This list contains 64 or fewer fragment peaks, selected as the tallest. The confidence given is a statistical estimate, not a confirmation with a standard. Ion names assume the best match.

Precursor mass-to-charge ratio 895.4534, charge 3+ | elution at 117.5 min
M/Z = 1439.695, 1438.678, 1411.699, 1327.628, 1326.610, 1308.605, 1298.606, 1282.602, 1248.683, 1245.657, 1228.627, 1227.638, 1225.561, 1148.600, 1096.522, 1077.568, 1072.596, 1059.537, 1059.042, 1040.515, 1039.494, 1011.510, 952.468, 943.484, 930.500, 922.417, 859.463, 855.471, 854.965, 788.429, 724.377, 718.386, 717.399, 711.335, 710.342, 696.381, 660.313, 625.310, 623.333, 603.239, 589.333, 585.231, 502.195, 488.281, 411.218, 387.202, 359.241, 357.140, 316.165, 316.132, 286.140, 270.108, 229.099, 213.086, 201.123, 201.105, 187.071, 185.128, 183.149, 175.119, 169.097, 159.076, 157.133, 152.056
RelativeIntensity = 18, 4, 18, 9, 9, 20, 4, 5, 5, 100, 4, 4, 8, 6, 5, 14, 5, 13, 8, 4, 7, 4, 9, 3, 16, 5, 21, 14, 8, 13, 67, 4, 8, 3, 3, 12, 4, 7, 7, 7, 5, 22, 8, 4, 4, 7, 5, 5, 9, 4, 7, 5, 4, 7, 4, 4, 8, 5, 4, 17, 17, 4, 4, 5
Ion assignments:
| m/z | ion |
|---|---|
| 175.119 | y1 +R |
| 359.241 | y3 +AL |
| 488.281 | y4 +E |
| 589.333 | y5 +T |
| 717.399 | y6 +Q |
| 788.429 | y7 +A |
| 859.463 | y8 +A |
| 930.500 | y9 +A |
| 1077.568 | y10 +F |
| 1148.600 | y11 +A |
| 1245.657 | y12 +P |
| 623.333 | y12++ |
| 625.310 | b5 |
| 724.377 | b6 +V |
| 411.218 | b7++ +P |
| 952.468 | b8 +M |
| 1039.494 | b9 +S |
| 1096.522 | b10 +G |
| 1225.561 | b11 +E |
| 1326.610 | b12 +T |
| 1439.695 | b13 +I |
| 1227.638 | y12-H2O |
| 1228.627 | y12-NH3 |
| 1308.605 | b12-H2O |
| 696.381 | a6 |
| 1011.510 | a9 |
| 1411.699 | a13 |
| 157.133 | int. AL-CO |
| 159.076 | int. GE-CO |
| 169.097 | int. PA |
| 185.128 | int. AL |
| 187.071 | int. GE |
| 201.105 | int. PM-CO |
| 229.099 | int. PM |
| 316.132 | int. PMS |
| 316.165 | int. PAF |
| 387.202 | int. PAFA |
| 502.195 | int. PMSGE |
| 603.239 | int. PMSGET |
Ranking: {"RFSYAVPMSGETIPAFAAAQTEALR": "99%"}
Mods: none
Formula: C120H186N32O36S
Calculated monoisotopic mass: 2683.3428 Da
Precursor error: -1.7 ppm
Intensity explained: 75%
Bonds covered: 19 of 24
From protein: Lipoprotein, putative (SPO1250, Q5LU10)
Order not fixed by the main ion series: R1-A5, A23-L24

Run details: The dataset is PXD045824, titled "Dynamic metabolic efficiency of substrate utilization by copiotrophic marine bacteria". The study's record names Alteromonas macleodii and Ruegeria pomeroyi DSS-3. Conditions of this sample: strain: DSS-3; material: cells; medium: glucose + acetate. Digest: trypsin. The mass spectrometer was Orbitrap Fusion.